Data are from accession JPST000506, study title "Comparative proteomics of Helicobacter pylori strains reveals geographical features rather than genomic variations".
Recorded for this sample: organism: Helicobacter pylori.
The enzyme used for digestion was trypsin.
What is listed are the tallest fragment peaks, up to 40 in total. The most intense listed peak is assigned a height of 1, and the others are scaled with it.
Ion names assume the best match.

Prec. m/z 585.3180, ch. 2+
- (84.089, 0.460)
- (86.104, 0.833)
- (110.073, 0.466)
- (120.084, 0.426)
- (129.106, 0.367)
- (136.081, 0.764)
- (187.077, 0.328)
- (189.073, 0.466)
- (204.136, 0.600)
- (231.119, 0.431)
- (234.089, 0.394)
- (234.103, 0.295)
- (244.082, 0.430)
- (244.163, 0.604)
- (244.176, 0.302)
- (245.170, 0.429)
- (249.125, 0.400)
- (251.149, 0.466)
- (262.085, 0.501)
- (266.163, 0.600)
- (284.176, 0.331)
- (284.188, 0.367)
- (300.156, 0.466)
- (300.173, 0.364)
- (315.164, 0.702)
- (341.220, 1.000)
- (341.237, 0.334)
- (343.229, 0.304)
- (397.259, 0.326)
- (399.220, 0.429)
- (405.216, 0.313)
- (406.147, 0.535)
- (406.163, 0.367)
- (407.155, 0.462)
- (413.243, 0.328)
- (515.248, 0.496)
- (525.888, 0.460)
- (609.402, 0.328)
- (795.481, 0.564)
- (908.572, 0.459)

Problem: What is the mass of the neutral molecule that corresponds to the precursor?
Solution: With 1.00728 as the proton mass, (m/z − 1.00728) × 2 = 1168.621 Da.

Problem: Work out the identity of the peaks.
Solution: y2 at 284.176, y3 at 397.259, y5 at 609.402, y7 at 795.481, y8 at 908.572, b2 at 262.085, y2-H2O at 266.163, b2-H2O at 244.082, a2 at 234.089, immonium H at 110.073

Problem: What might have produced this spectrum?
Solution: C(cam)TLGEIVIHK (confident, 99%)